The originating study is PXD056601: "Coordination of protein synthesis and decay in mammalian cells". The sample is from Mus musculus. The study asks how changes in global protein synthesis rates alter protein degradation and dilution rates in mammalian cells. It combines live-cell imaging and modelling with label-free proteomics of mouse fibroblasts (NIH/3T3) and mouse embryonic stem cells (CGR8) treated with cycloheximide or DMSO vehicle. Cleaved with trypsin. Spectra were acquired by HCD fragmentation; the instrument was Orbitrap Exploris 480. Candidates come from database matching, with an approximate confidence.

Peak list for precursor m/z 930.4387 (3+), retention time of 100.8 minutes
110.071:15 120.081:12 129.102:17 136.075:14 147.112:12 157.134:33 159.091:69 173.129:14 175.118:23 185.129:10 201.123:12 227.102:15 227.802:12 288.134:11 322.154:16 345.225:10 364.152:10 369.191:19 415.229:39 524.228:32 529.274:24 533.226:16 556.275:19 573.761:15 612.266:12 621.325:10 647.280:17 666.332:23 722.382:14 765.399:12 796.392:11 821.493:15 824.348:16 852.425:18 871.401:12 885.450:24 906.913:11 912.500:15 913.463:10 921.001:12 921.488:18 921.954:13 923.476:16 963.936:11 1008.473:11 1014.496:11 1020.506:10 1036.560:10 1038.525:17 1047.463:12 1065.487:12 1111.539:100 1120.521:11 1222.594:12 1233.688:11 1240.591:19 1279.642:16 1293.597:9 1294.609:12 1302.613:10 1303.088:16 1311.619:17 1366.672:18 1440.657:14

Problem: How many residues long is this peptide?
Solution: 26 residues.

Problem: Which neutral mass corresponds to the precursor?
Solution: First m/z − 1.00728, then × 3: 2788.294 Da.

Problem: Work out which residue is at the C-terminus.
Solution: Lysine, i.e. K.

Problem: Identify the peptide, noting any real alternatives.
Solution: VTWYEALNAC[Carbamidomethyl]SQSGGELASVHNPNGK
ID confidence: 99%

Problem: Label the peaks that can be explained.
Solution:
m/z 147.112: y1
m/z 415.229: y4
m/z 529.274: y5
m/z 666.332: y6
m/z 765.399: y7
m/z 852.425: y8
m/z 923.476: y9
m/z 1036.560: y10
m/z 1222.594: y12
m/z 1279.642: y13
m/z 1366.672: y14
m/z 871.401: y17(2+)
m/z 906.913: y18(2+)
m/z 963.936: y19(2+)
m/z 1120.521: y22(2+)
m/z 201.123: b2
m/z 1293.597: b24(2+)
m/z 129.102: y1-H2O
m/z 369.191: b3-H2O
m/z 173.129: a2
m/z 364.152: internal YEA
m/z 110.071: imm(H)
m/z 136.075: imm(Y)
m/z 159.091: imm(W)

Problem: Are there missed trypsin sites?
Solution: None.

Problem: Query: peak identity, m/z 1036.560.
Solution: m/z 1036.560 is y10: the last 10 residues (LASVHNPNGK), charge 1+.

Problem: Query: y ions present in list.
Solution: y1, y4, y5, y6, y7, y8, y9, y10, y12, y13, y14, y17, y18, y19 and y22.

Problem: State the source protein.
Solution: Lymphocyte antigen 75 (Ly75, Q60767), residues 1414 to 1439.